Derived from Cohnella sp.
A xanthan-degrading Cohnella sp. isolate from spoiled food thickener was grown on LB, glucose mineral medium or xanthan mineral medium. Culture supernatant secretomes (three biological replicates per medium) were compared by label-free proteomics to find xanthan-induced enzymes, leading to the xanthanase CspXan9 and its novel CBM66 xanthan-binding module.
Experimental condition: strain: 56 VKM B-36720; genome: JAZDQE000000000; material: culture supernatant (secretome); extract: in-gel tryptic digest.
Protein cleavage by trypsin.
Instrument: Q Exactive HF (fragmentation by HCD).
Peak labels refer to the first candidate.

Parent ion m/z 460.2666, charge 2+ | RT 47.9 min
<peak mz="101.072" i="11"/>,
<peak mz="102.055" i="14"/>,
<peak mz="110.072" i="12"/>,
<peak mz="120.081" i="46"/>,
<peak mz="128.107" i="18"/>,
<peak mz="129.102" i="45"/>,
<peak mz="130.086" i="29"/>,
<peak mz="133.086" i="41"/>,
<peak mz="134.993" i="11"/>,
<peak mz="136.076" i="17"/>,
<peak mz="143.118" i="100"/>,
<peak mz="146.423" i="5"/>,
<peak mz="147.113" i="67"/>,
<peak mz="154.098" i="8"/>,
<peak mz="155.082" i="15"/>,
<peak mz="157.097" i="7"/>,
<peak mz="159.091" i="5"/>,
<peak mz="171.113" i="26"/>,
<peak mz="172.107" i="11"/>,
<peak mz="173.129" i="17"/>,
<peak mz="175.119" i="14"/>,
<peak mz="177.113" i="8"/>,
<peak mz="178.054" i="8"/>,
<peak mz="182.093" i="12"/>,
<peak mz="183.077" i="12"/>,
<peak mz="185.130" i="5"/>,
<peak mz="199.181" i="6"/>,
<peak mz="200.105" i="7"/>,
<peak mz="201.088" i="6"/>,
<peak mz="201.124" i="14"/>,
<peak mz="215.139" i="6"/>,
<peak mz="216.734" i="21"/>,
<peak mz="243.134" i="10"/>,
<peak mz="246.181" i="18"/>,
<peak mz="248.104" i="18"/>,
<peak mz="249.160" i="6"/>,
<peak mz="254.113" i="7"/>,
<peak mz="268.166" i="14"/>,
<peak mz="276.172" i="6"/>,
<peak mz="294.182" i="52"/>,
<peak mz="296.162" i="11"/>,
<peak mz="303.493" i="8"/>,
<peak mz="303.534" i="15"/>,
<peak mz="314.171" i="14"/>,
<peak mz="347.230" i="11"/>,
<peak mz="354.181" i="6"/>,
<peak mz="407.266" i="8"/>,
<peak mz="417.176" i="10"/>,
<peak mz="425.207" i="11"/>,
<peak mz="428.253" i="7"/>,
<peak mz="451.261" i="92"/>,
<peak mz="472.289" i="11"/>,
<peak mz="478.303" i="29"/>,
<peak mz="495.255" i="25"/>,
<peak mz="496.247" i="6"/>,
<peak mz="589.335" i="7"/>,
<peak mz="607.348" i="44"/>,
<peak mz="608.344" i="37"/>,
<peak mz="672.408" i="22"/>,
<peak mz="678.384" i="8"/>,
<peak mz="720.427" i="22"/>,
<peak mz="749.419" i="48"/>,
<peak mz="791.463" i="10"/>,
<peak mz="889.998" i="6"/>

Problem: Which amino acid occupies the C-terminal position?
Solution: It is lysine (K).

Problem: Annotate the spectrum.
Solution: {"147.113": "y1 +K", "294.182": "y2 +F", "407.266": "y3 +I", "478.303": "y4 +A", "607.348": "y5 +E", "720.427": "y6 +I", "791.463": "y7 +A", "200.105": "b2 +QA", "129.102": "y1-H2O", "130.086": "y1-NH3", "276.172": "y2-H2O", "589.335": "y5-H2O", "182.093": "b2-H2O", "183.077": "b2-NH3", "296.162": "b3-NH3", "425.207": "b4-NH3", "495.255": "b5-H2O", "496.247": "b5-NH3", "608.344": "b6-H2O", "101.072": "a1", "172.107": "a2", "451.261": "parent-H2O 2+", "185.130": "int. AI", "201.088": "int. EA", "215.139": "int. IE-CO", "243.134": "int. IE", "314.171": "int. AIE", "102.055": "immonium E", "120.081": "immonium F"}

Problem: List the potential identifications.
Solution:
* QAIEAIFK | almost certain, 99%

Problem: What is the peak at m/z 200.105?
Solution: The identity of the m/z 200.105 peak is b2: the first 2 residues (QA), charge 1+.